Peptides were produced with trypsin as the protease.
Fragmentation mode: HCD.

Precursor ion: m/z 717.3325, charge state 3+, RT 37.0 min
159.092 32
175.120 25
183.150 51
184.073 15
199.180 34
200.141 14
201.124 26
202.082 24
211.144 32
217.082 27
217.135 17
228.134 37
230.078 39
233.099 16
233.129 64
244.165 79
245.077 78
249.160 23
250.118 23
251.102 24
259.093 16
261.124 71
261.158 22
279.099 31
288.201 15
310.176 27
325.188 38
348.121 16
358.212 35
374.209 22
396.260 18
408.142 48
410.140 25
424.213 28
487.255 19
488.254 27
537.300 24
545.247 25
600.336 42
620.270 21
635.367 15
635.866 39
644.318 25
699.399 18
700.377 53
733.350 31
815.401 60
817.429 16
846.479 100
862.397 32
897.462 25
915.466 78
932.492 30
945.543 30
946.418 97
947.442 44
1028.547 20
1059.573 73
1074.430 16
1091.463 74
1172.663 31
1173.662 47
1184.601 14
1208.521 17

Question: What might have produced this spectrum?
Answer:
1) NDDKFLENDIMDYINYK: 0.99

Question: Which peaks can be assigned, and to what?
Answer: y7 (946.418); b9 (1091.463); y6 (815.401); y5 (700.377); b2 (230.078); b7 (862.397); b6 (733.350); y3 (424.213); y2 (310.176); MDY internal (410.140); y4 (537.300); a2 (202.082); b5 (620.270); b9-NH3 (1074.430)
Another precursor seems to contribute: YPLNVFVLENPK, charge 2, m/z 716.90; its peaks: y2 (244.165); b2 (261.124); y3 (358.212); b3 (374.209); y4 (487.255); b4 (488.254); y5 (600.336); y6 (699.399); y8 (945.543); y10 (1172.663)